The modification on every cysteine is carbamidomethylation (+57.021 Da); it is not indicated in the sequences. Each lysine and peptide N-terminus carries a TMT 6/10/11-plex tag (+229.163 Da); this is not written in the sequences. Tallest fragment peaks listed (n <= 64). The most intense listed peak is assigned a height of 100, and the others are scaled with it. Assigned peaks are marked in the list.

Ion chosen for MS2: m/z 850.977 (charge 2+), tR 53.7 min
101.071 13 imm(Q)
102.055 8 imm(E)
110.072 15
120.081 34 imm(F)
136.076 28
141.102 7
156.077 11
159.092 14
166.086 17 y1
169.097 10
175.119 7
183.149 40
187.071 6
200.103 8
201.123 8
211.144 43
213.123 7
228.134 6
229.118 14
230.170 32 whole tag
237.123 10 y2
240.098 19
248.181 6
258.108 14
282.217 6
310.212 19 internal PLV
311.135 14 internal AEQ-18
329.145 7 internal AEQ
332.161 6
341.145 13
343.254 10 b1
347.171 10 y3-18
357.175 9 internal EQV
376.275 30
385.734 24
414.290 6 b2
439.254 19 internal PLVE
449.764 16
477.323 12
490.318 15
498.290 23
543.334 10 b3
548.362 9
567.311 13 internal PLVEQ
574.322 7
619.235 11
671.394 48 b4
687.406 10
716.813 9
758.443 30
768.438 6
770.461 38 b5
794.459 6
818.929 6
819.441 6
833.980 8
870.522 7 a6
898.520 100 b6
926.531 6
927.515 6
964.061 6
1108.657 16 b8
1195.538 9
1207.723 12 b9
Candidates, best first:
1) LAEQVQPLVEQAF, 99%
PTMs: only the fixed ones | Elemental formula: C75[13C]4H126N17[15N]O23 | Theoretical neutral mass: 1699.9348 Da | Intensity explained: 45% | Measured neutral mass: 1699.939 Da | Termini: one end was not made by the enzyme | Residues whose order the peaks leave open: P7-L8, E10-Q11

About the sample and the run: The material is from Oceanidesulfovibrio marinus. Sample conditions: run type: fraction series; strain: CS1; material: cells. Peptides were generated by digestion with trypsin. Recorded with HCD fragmentation (instrument: Q Exactive Plus).